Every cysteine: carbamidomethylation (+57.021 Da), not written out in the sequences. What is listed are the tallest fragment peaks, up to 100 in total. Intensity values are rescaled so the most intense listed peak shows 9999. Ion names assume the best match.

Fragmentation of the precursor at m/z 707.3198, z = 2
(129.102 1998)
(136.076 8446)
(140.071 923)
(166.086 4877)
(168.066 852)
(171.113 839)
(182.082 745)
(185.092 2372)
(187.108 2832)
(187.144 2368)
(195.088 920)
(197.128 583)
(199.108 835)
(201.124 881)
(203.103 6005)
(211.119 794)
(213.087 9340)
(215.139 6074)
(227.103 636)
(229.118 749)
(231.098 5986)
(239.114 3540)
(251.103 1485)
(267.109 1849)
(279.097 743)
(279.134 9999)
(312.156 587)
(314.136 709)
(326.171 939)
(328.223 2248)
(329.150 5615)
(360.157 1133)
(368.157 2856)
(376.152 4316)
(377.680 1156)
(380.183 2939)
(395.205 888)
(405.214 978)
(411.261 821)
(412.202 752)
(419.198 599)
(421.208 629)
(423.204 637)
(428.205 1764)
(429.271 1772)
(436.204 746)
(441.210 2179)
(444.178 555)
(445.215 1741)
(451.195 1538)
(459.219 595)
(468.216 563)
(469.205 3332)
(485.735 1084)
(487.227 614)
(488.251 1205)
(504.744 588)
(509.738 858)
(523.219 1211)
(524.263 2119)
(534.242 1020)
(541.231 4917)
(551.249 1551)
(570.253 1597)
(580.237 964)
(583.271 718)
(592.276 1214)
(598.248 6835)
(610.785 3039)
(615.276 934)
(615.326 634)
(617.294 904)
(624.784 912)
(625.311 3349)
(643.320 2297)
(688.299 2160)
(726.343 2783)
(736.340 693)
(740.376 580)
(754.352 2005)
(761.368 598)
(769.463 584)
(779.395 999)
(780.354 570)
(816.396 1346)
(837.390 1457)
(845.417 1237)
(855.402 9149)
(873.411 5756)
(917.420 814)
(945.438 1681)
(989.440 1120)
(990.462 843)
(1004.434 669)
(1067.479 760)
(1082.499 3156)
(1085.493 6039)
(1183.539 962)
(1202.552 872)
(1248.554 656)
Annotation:
  166.086 y1
  329.150 y2
  444.178 y3
  541.231 y4
  688.299 y5
  816.396 y6
  945.438 y7
  1082.499 y8
  1183.539 y9
  592.276 y9++
  231.098 b2
  469.205 b4
  598.248 b5
  726.343 b6
  873.411 b7
  485.735 b8++
  1085.493 b9
  1248.554 b10
  624.784 b10++
  523.219 y4-H2O
  583.271 y9-H2O++
  213.087 b2-H2O
  314.136 b3-H2O
  451.195 b4-H2O
  580.237 b5-H2O
  855.402 b7-H2O
  428.205 b7-H2O++
  1067.479 b9-H2O
  534.242 b9-H2O++
  203.103 a2
  441.210 a4
  570.253 a5
  845.417 a7
  211.119 internal TH-CO
  239.114 internal TH
  251.103 internal DY-CO
  267.109 internal HE
  279.097 internal DY
  360.157 internal FPD
  368.157 internal ETH
  376.152 internal PDY
  395.205 internal HEK
  405.214 internal EKF
  488.251 internal KFPD
  136.076 imm. Y
Possible peptides:
1) TETHEKFPDYF (firm, 99%)
PTMs: none; Molecular formula: C66H88N14O21; Theoretical neutral mass: 1412.6248 Da; Share of listed intensity explained: 62%; Cleavages seen: 9 of 10; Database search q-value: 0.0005; Protein match: Putative glucosylceramidase 4 (gba-4, Q9UB00); Organism: Caenorhabditis elegans; Neutral mass: 1412.625 Da

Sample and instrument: Biological source: Caenorhabditis elegans. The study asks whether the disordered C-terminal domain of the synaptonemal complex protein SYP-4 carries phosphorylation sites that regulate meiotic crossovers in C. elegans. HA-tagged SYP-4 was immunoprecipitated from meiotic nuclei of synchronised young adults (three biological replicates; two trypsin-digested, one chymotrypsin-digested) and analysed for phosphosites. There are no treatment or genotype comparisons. Meiotic nuclei isolated from young adults; anti-HA immunoprecipitation of SYP-4::HA, SDS-PAGE, in-gel trypsin or chymotrypsin digestion; nanoLC C18 (HSS T3) coupled to Orbitrap Fusion Lumos, positive mode, data-dependent MS/MS; Mascot search with phospho (STY). Digestion protease: chymotrypsin.